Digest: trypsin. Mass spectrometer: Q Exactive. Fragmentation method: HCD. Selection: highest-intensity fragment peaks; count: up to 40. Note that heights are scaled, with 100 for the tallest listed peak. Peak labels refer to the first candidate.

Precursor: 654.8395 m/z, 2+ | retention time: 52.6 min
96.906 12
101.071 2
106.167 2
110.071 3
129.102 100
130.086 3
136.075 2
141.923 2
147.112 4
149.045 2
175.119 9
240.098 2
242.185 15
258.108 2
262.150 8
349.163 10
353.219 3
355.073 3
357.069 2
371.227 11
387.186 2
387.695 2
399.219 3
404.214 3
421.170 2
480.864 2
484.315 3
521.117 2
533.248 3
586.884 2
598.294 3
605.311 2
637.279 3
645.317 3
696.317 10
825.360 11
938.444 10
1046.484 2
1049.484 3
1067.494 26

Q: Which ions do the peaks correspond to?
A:
* 147.112 = y(1)+
* 404.214 = y(3)+
* 696.317 = y(5)+
* 825.360 = y(6)+
* 938.444 = y(7)+
* 1067.494 = y(8)+
* 598.294 = y(9)++
* 242.185 = b(2)+
* 371.227 = b(3)+
* 484.315 = b(4)+
* 129.102 = y(1)-H2O+
* 130.086 = y(1)-NH3+
* 387.186 = y(3)-NH3+
* 1049.484 = y(8)-H2O+
* 353.219 = b(3)-H2O+
* 421.170 = internal-YEQ
* 101.071 = imm Q
* 136.075 = imm Y

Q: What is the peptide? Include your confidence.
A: {"LKEIEYEQEK": "99%"}